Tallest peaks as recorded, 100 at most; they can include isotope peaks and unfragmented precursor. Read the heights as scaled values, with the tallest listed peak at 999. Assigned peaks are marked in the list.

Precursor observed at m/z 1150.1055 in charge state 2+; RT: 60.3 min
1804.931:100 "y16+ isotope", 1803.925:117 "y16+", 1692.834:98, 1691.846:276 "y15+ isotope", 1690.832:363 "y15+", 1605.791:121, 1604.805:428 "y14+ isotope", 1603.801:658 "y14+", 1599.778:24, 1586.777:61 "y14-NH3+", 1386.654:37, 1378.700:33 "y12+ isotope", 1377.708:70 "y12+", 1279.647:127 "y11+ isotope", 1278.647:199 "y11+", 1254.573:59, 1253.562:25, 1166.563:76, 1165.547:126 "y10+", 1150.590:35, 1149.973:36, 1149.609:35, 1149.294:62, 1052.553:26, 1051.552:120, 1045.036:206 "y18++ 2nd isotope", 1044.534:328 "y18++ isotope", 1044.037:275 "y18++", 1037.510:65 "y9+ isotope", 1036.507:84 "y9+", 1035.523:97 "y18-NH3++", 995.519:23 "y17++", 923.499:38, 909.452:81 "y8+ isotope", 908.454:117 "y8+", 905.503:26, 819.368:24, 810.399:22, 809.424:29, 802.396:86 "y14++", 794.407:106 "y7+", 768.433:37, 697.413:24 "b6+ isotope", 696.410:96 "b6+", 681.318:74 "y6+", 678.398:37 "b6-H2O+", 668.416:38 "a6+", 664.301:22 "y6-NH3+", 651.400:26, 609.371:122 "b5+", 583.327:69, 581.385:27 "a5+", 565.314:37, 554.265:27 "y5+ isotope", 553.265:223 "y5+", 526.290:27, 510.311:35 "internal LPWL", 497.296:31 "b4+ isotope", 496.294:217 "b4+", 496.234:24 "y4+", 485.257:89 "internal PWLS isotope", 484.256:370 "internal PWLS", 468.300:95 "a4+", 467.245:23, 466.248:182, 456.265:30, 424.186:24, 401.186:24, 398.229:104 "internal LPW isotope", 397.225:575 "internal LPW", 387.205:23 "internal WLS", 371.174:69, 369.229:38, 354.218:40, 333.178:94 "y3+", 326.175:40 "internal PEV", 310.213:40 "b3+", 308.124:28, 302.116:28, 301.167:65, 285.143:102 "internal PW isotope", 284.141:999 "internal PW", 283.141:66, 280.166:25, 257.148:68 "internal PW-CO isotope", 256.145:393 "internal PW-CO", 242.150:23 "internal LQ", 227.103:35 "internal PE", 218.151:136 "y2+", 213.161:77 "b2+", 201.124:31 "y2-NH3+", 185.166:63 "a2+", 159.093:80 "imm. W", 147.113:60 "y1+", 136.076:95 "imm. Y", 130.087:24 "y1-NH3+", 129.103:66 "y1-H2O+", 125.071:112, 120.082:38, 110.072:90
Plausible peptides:
  VLPWLSPEVLQ(deam)QNLQGYDAK: secure, 98%
Monoisotopic mass: 2298.1896 Da
Share of listed intensity explained: 82%
Bond coverage: 17 of 19
Species: Homo sapiens
Residues the ladder does not order: V1-L2, P7-E8

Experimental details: The sample is from Homo sapiens. Digestion: trypsin. MS/MS fragmentation: HCD.